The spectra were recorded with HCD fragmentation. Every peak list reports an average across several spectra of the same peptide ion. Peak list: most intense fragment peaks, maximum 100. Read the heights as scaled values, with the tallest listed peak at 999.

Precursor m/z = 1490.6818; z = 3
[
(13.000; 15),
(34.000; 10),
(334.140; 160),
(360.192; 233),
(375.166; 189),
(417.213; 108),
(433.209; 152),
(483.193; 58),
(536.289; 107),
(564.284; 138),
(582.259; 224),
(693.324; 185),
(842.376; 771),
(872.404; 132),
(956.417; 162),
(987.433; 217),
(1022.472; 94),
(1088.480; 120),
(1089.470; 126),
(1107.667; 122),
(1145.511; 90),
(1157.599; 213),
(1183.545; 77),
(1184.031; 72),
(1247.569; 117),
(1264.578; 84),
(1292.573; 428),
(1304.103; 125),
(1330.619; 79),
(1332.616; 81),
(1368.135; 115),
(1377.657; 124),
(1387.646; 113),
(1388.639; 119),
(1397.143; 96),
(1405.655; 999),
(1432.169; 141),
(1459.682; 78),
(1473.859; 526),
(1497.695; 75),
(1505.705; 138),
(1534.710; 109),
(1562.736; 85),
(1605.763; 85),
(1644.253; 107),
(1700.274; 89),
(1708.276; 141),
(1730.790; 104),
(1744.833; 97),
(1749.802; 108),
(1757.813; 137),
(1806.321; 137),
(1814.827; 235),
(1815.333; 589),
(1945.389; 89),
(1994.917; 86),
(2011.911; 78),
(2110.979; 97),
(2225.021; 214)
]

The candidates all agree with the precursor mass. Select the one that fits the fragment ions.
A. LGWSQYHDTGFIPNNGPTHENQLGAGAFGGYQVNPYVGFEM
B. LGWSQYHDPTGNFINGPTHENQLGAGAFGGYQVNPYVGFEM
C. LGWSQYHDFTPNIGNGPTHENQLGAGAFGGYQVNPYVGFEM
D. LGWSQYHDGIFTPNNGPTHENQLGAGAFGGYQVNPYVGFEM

Option A: LGWSQYHDTGFIPNNGPTHENQLGAGAFGGYQVNPYVGFEM.

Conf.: very strong, 99%
Assignments: [(334.14, "int. GFE"), (360.19, "int. PYV"), (375.17, "int. NPY"), (417.21, "int. PYVG"), (433.21, "int. VGFE"), (483.19, "y4"), (564.28, "int. PYVGF"), (582.26, "y5"), (693.32, "int. PYVGFE"), (842.38, "y7"), (872.40, "b7"), (956.42, "y8"), (987.43, "b8"), (1088.48, "b9"), (1089.47, "b9 iso1"), (1145.51, "b10"), (1183.55, "y10"), (1247.57, "b22(2+)"), (1264.58, "a11"), (1292.57, "b11"), (1304.10, "b23(2+)"), (1332.62, "b24(2+)"), (1368.14, "b25(2+)"), (1377.66, "a12"), (1387.65, "b12-18"), (1388.64, "b12-17"), (1405.66, "b12"), (1432.17, "b27(2+)"), (1505.71, "b28(2+)"), (1562.74, "b30(2+)"), (1644.25, "b31(2+)"), (1708.28, "b32(2+)"), (1730.79, "b15"), (1757.81, "b33(2+)"), (1806.32, "b34-17(2+)"), (1814.83, "b34(2+)"), (1815.33, "b34(2+) iso1")]